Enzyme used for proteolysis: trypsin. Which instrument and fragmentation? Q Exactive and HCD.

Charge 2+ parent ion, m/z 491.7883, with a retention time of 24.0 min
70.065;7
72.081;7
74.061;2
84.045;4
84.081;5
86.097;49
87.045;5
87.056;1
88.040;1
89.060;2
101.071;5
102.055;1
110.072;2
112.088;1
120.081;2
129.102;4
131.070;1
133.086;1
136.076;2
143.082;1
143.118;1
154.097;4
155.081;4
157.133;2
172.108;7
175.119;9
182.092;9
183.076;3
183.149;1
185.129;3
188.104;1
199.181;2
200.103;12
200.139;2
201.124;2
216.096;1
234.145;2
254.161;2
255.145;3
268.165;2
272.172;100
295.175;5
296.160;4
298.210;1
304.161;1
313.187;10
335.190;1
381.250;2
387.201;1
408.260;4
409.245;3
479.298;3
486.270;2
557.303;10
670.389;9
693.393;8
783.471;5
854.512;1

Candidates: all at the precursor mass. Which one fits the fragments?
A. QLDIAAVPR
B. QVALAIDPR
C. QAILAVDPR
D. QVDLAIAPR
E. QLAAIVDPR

C. Count of matched b and y ions: 3 for A, 4 for B, 10 for C, 3 for D and 7 for E.

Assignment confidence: near certain, 99%
What each peak is: 272.172 [y2] | 86.097 [imm L/I] | 200.103 [b2] | 313.187 [b3] | 557.303 [y5] | 182.092 [b2-H2O] | 175.119 [y1] | 670.389 [y6] | 693.393 [b7-H2O] | 172.108 [a2] | 72.081 [imm V] | 70.065 [imm P] | 783.471 [y7] | 101.071 [a1] | 295.175 [b3-H2O] | 84.045 [imm Q-NH3] | 296.160 [b3-NH3] | 408.260 [b4-H2O] | 255.145 [y2-NH3] | 185.129 [internal-AI] | 479.298 [b5-H2O] | 409.245 [b4-NH3] | 183.076 [b2-NH3] | 157.133 [internal-AI-CO] | 254.161 [y2-H2O] | 486.270 [y4] | 387.201 [y3] | 88.040 [imm D] | 854.512 [y8] | 298.210 [internal-AIL] | 112.088 [imm R-NH3]